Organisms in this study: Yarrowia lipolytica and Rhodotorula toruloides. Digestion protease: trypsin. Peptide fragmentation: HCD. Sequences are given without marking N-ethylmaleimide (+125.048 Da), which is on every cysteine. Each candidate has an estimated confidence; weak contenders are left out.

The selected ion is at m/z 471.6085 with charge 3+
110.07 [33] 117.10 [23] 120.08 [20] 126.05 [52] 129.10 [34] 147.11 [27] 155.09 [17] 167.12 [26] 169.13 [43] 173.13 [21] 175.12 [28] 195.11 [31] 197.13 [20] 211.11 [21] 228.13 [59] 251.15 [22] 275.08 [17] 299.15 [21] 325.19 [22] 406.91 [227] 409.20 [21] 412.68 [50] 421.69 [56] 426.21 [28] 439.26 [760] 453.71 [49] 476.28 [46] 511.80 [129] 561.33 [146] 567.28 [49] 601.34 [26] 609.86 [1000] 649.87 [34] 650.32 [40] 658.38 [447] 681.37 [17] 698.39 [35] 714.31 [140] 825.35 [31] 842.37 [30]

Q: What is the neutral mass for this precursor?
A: The value is 1411.804 Da, the product of (m/z − 1.00728) and 3.

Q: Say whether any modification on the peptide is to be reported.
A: No reportable modification.

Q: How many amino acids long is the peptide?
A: Residues: 13.

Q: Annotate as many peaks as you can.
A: a2 (167.12) | int. PV-CO (169.13) | y1 (175.12) | b2 (195.11) | int. PV (197.13) | y11(3+) (406.91) | y12(3+) (439.26) | y8(2+) (476.28) | y9(2+) (511.80) | y10(2+) (561.33) | y5 (601.34) | y11(2+) (609.86) | y12-NH3(2+) (649.87) | y12(2+) (658.38) | y6-NH3 (681.37) | y6 (698.39)

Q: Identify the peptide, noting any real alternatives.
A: PPPVAPRPGLQQR
ID confidence: firm